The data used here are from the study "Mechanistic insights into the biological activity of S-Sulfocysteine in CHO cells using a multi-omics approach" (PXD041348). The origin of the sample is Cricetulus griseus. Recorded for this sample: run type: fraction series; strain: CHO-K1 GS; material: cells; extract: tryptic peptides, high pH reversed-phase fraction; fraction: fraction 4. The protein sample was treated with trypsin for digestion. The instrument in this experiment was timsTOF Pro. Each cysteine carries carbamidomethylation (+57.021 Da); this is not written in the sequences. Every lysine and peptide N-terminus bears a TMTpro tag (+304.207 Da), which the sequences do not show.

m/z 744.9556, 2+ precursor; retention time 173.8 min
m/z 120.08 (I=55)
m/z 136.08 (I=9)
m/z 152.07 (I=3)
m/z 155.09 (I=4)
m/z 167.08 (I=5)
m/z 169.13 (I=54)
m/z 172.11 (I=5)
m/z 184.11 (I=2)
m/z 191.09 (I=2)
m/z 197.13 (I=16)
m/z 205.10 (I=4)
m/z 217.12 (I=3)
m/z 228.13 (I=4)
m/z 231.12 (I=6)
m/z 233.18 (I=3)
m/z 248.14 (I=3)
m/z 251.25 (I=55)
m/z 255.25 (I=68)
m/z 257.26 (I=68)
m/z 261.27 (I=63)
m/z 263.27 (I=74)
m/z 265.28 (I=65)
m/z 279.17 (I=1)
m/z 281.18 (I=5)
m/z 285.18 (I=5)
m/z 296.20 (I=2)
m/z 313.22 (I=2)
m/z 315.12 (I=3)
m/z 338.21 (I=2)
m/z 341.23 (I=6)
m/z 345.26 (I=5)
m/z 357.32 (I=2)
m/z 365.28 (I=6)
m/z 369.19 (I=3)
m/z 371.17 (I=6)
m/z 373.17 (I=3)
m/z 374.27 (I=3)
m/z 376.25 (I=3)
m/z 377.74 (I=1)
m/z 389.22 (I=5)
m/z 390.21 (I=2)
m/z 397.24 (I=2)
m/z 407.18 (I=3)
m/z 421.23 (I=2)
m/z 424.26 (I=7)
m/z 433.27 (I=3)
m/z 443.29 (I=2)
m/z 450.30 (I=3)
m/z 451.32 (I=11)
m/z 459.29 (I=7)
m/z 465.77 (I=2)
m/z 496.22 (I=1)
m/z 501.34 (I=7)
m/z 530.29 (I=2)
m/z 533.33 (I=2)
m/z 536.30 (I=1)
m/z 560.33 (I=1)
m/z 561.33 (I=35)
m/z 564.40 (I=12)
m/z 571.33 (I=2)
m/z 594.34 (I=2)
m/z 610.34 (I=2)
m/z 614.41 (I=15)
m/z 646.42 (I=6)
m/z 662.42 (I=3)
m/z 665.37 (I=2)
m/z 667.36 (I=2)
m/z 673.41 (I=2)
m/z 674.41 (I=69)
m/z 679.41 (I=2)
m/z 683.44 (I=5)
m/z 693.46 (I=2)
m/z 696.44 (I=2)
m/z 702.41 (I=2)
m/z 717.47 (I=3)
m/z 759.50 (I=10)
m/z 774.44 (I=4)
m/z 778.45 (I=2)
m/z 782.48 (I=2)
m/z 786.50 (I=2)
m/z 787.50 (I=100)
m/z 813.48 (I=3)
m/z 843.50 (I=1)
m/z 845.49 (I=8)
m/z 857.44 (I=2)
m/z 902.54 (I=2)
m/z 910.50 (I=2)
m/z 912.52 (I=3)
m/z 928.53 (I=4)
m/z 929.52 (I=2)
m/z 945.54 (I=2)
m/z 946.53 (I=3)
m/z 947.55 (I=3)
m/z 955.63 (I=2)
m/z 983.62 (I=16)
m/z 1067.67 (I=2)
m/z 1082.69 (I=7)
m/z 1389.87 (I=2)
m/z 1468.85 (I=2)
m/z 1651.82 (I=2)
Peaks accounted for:
ion	m/z
y2	279.17
y6	702.41
b1	376.25
b2	433.27
b3	561.33
b4	674.41
b5	787.50
b7	983.62
b8	1082.69
a3	533.33
a4	646.42
a5	759.50
a7	955.63
internal PVV	296.20
internal PVVQ	424.26
imm(F)	120.08
Best match: AGQLLPVVQFL
Assignment confidence: 99%
PTMs: only the fixed ones; Mass error: -4.7 ppm; Protein: Periodic tryptophan protein 2 homolog (Pwp2, A0A8C2QLU6); Residues: 842-852; Measured neutral mass: 1487.897 Da; Specificity: one end was not made by the enzyme; Order taken from the database: P6-V7, F10-L11